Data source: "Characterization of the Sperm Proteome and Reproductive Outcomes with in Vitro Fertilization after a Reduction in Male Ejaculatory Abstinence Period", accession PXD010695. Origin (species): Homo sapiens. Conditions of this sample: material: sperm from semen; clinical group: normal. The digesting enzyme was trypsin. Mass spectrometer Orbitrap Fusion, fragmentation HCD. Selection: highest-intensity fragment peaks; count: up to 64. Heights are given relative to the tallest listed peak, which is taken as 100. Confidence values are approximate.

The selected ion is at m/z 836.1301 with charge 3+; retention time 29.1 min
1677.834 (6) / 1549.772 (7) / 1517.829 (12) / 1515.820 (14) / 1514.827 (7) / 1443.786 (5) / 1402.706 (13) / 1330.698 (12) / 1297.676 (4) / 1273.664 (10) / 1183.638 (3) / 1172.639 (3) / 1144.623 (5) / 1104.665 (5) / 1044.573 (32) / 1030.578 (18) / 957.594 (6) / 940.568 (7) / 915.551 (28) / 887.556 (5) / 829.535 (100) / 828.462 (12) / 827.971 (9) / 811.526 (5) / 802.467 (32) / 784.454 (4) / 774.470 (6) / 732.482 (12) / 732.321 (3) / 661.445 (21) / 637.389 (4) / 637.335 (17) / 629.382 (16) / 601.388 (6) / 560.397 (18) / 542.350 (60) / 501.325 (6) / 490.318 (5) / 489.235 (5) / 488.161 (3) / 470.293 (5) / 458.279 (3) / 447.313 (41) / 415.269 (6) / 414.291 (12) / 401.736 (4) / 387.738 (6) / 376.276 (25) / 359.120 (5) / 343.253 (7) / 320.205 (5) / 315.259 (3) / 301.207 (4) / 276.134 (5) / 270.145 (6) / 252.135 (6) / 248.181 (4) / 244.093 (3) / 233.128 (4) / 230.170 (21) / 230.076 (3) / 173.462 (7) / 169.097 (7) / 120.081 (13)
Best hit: [+229.1629]-AIQPYIDNEEFQPATIAK[+229.1629]
Estimated confidence: high
Lower-ranked matches: none in contention
Formula: C109[13C]8H182N24[15N]2O34
Monoisotopic mass: 2505.3521 Da
From protein: Dynein axonemal heavy chain 1 (DNAH1, Q9P2D7)
Position in protein: 3011-3028
Precursor neutral mass: 2505.368 Da
Residues the ladder does not order: P4-Y5
Peak identities:
- 120.081: imm. F
- 169.097: internal-PA
- 230.076: internal-DN
- 230.170: cleaved tag
- 244.093: internal-NE
- 252.135: internal-PAT-18
- 270.145: internal-PAT
- 276.134: internal-FQ
- 301.207: b1
- 359.120: internal-DNE
- 376.276: y1
- 414.291: b2
- 415.269: y6(2+)
- 447.313: y2
- 470.293: y7-18(2+)
- 488.161: internal-DNEE
- 489.235: internal-PYID
- 542.350: b3
- 560.397: y3
- 661.445: y4
- 732.321: internal-PYIDNE
- 732.482: y5
- 774.470: a5
- 784.454: b5-18
- 802.467: b5
- 811.526: y6-18
- 829.535: y6
- 887.556: a6
- 915.551: b6
- 940.568: y7-17
- 957.594: y7
- 1030.578: b7
- 1104.665: y8
- 1144.623: b8
- 1273.664: b9
- 1402.706: b10
- 1549.772: b11
- 1677.834: b12
Looks chimeric with: [+229.1629]-LGTQPYFFNK[+229.1629] (2+), giving y2 490.318, b3 501.325, b4 629.382, y3 637.389, y6 1044.573, b8 1183.638, b9 1297.676, y9 1330.698